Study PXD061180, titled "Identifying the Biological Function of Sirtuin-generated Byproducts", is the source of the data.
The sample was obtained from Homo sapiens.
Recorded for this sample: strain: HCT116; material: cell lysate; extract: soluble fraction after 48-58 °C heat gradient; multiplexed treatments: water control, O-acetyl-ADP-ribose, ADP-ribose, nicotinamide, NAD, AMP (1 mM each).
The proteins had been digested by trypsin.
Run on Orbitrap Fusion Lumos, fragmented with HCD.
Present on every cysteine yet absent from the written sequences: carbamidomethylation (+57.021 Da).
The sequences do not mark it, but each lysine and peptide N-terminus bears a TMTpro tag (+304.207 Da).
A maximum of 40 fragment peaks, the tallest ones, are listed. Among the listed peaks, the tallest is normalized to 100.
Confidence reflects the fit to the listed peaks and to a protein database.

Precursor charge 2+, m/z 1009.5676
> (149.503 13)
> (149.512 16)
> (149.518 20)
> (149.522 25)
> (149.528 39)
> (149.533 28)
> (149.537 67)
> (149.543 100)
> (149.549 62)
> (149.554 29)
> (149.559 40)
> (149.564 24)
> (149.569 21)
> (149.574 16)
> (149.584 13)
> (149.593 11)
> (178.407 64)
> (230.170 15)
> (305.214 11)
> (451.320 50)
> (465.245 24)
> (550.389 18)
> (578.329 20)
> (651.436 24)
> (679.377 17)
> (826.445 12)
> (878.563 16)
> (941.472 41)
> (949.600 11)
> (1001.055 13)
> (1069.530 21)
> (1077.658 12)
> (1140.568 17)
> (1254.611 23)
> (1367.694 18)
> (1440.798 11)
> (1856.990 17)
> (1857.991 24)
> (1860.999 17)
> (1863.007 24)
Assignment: CITFDQANLTVK
Confidence: confident
Modifications: only the fixed ones
Formula: C77[13C]14H150N18[15N]4O26S
Intensity explained: 34%
Bond coverage: 11 of 11
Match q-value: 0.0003
Source protein: Galectin-1 (LGALS1, P09382)
Taxon: Homo sapiens
Interpreted peaks: 305.21 cleaved tag, 451.32 y1+, 465.25 b1+, 550.39 y2+, 578.33 b2+, 651.44 y3+, 679.38 b3+, 826.45 b4+, 878.56 y5+, 941.47 b5+, 949.60 y6+, 1001.06 parent-NH3++, 1069.53 b6+, 1077.66 y7+, 1140.57 b7+, 1254.61 b8+, 1367.69 b9+, 1440.80 y10+